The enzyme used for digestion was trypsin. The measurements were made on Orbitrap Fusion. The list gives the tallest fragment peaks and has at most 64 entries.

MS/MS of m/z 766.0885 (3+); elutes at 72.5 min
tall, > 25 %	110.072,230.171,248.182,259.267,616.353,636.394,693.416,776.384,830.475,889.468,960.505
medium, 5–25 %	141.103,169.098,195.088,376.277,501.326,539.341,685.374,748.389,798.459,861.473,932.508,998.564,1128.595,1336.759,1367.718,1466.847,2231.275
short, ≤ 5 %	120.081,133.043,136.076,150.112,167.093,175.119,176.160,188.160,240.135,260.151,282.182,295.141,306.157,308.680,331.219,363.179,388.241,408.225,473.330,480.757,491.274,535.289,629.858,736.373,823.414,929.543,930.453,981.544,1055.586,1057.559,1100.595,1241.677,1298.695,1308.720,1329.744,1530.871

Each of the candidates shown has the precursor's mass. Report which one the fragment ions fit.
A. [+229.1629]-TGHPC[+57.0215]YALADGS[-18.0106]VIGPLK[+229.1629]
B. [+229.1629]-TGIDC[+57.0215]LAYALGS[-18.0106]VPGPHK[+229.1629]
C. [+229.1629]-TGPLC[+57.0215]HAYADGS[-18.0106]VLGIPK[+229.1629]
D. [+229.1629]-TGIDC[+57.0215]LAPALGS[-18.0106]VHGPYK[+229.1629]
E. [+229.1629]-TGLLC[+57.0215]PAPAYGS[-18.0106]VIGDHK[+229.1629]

Candidate D: [+229.1629]-TGIDC[+57.0215]LAPALGS[-18.0106]VHGPYK[+229.1629].

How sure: 0.90
Peak labels:
m/z 693.416: y4+
m/z 960.505: b7+
m/z 776.384: b5+
m/z 889.468: b6+
m/z 636.394: y3+
m/z 616.353: b4+
m/z 230.171: whole tag
m/z 830.475: y5+
m/z 110.072: imm. H
m/z 376.277: y1+
m/z 861.473: a6+
m/z 998.564: y7+
m/z 501.326: b3+
m/z 1128.595: b9+
m/z 1367.718: b12+
m/z 169.098: int(AP)
m/z 932.508: a7+
m/z 748.389: a5+
m/z 539.341: y2+
m/z 1336.759: y11+
m/z 195.088: int(HG)
m/z 141.103: int(AP-CO)
m/z 1055.586: y8+
m/z 306.157: int(S[-18.0106]VH)
m/z 473.330: a3+
m/z 363.179: int(GS[-18.0106]VH)
m/z 1100.595: a9+
m/z 388.241: b2+
m/z 331.219: b1+
m/z 136.076: imm. Y
m/z 240.135: int(APA)
m/z 491.274: y7-NH3++
m/z 1057.559: b8+
m/z 133.043: imm. C(cam)
m/z 1241.677: b10+
m/z 167.093: int(HG-CO)
m/z 408.225: int(PALGS[-18.0106])
m/z 981.544: y7-NH3+
m/z 1298.695: b11+
m/z 282.182: int(LAP)
m/z 929.543: y6+